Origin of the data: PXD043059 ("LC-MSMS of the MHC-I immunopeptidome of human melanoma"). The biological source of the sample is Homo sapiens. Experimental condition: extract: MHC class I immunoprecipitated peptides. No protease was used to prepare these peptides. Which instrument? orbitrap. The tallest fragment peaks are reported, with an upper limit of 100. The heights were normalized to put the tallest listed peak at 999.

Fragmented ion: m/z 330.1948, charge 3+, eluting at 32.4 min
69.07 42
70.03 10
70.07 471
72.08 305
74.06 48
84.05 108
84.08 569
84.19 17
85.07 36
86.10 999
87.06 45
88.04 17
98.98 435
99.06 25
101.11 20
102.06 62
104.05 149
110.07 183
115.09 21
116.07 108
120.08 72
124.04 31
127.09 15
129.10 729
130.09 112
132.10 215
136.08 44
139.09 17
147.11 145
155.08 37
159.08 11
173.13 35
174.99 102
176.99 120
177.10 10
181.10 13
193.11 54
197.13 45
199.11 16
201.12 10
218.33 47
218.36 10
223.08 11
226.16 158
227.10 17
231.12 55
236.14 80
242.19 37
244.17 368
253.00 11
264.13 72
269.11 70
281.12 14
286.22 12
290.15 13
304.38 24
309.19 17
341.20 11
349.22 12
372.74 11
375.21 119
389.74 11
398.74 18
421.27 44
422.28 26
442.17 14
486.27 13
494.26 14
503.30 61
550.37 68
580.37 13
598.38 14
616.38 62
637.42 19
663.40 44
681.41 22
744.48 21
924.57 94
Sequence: M[+15.9949]PKIKMPK
Assignment confidence: secure, 99%
Mods: oxidation on M1; Molecular formula: C44H81N11O10S2; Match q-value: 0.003; Protein: Neuroblast differentiation-associated protein AHNAK (AHNAK, Q09666); Species: Homo sapiens
Ions assigned: 70.07 imm. P, 74.06 y1^2, 84.08 imm. K-NH3, 86.10 imm. L/I, 101.11 imm. K, 104.05 imm. M, 129.10 y1-H2O, 130.09 y1-NH3, 147.11 y1, 181.10 b2-CH4SO, 226.16 y2-H2O, 244.17 y2, 372.74 y6^2, 375.21 y3, 421.27 y7^2, 422.28 b4-CH4SO, 486.27 b4, 503.30 y4, 550.37 b5-CH4SO, 616.38 y5, 681.41 b6-CH4SO, 744.48 y6